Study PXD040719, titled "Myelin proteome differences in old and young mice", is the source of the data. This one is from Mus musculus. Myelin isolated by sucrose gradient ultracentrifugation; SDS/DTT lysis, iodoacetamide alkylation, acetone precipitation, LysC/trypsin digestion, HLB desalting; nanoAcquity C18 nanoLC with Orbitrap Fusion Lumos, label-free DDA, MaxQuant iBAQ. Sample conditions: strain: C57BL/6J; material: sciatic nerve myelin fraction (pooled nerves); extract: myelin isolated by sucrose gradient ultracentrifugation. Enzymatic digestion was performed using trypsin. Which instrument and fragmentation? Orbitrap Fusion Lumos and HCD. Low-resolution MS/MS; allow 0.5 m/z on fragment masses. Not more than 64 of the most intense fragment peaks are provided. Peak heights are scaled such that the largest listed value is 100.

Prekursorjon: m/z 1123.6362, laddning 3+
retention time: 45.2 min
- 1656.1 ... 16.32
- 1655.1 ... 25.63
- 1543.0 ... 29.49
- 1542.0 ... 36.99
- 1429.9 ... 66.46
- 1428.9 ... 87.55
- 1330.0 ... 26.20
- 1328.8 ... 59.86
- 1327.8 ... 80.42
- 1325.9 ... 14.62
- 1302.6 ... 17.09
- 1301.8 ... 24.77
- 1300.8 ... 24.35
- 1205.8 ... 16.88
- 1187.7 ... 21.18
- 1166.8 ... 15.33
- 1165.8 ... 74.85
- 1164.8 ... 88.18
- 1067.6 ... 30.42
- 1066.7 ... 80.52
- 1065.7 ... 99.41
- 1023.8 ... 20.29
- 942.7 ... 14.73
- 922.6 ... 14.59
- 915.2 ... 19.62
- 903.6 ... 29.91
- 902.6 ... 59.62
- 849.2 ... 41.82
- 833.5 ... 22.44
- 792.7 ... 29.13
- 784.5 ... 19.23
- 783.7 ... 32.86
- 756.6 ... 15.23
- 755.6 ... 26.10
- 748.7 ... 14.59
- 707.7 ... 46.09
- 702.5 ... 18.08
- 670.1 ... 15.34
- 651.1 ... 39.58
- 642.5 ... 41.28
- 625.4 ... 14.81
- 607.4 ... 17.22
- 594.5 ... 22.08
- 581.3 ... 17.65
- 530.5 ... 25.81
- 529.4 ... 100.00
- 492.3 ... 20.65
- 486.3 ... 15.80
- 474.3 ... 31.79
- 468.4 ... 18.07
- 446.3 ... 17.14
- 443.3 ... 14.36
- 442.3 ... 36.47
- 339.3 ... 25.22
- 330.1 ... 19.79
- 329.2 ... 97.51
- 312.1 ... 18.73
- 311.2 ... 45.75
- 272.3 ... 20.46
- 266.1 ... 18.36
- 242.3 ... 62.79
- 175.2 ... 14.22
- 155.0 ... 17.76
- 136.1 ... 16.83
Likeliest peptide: IQSYPLMGSPLLITSILLTYVYFILSLGPR (firm)
Molecular formula: C162H258N34O41S
Theoretical neutral mass: 3367.8869 Da
Error: -0.1 ppm
Matched intensity: 79%
Cleavages seen: 20 of 29
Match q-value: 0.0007
Protein: Very long chain fatty acid elongase 1 (Elovl1, Q9JLJ5)
Taxon: Mus musculus
Measured neutral mass: 3367.887 Da
Ion assignments: 136.1 [imm(Y)], 175.2 [y1+], 242.3 [b2+], 272.3 [y2+], 311.2 [y3-H2O+ or b3-H2O+], 329.2 [y3+ or b3+], 442.3 [y4+], 443.3 [y4+ isotope], 474.3 [b4-H2O+], 492.3 [b4+], 529.4 [y5+], 530.5 [y5+ isotope], 594.5 [b11++], 625.4 [y6-NH3+], 642.5 [y6+], 651.1 [b12++], 702.5 [b6+], 707.7 [b13++], 755.6 [y7+], 756.6 [y7+ isotope], 792.7 [b15-H2O++], 833.5 [b7+], 849.2 [b16-H2O++], 902.6 [y8+], 903.6 [y8+ isotope], 1065.7 [y9+], 1066.7 [y9+ isotope], 1164.8 [y10+], 1165.8 [y10+ isotope], 1187.7 [b11+ or y21-H2O++], 1300.8 [b12+], 1301.8 [b12+ isotope], 1327.8 [y11+], 1328.8 [y11+ isotope], 1428.9 [y12+], 1429.9 [y12+ isotope], 1542.0 [y13+], 1543.0 [y13+ isotope], 1655.1 [y14+], 1656.1 [y14+ isotope]